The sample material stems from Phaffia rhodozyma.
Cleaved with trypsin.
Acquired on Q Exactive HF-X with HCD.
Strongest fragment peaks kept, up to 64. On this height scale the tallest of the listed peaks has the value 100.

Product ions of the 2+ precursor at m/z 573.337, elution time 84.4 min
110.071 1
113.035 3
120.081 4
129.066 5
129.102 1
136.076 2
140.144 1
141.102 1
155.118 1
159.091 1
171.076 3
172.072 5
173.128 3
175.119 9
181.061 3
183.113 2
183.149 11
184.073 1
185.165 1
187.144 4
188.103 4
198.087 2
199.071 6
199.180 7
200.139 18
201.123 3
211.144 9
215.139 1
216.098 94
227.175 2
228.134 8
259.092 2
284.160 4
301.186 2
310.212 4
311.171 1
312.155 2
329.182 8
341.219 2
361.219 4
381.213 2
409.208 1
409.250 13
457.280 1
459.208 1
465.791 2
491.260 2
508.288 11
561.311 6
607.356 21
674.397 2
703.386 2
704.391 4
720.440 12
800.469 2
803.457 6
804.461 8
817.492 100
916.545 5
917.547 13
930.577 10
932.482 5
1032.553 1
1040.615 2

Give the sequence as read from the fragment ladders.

A neutral mass of 1144.659 Da follows from the precursor at m/z 573.337 with charge 2+.

y series, read from the C-terminus, starting from water plus a proton (19.018):
y1 175.119: +156.101 = R
y3 361.219: +186.100 = a gap that could be S + V
y4 508.288: +147.069 = F
y5 607.356: +99.068 = V
y6 720.440: +113.084 = L/I
y7 817.492: +97.052 = P
y8 930.577: +113.085 = L/I
The whole peptide (MH+) lies 215.09 above the last y ion, matching a gap that could be N + T, or Q + S

b series | from N-terminus | start H+ (1.007):
b2 216.098: +215.091 = a gap that could be N + T, or Q + S
b3 329.182: +113.084 = L/I

Reading, N- to C-terminus: [gap 215.091]LPLVF[gap 186.100]R (unresolved stretches are given as masses). I and L are not distinguished.

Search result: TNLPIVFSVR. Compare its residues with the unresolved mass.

215.091 = TN (calculated 215.091)
186.100 = SV (calculated 186.100)
Peptide mass: 1144.660 Da (calculated).

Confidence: very high, 99%
Annotation:
  175.12 y1+
  361.22 y3+
  508.29 y4+
  607.36 y5+
  720.44 y6+
  817.49 y7+
  409.25 y7++
  930.58 y8+
  465.79 y8++
  216.10 b2+
  329.18 b3+
  491.26 y4-NH3+
  800.47 y7-NH3+
  457.28 y8-NH3++
  198.09 b2-H2O+
  199.07 b2-NH3+
  311.17 b3-H2O+
  312.16 b3-NH3+
  409.21 b4-NH3+
  188.10 a2+
  301.19 a3+
  183.15 int LP-CO
  200.14 int NL-CO
  211.14 int LP
  228.13 int NL
  310.21 int PIV
  120.08 immonium F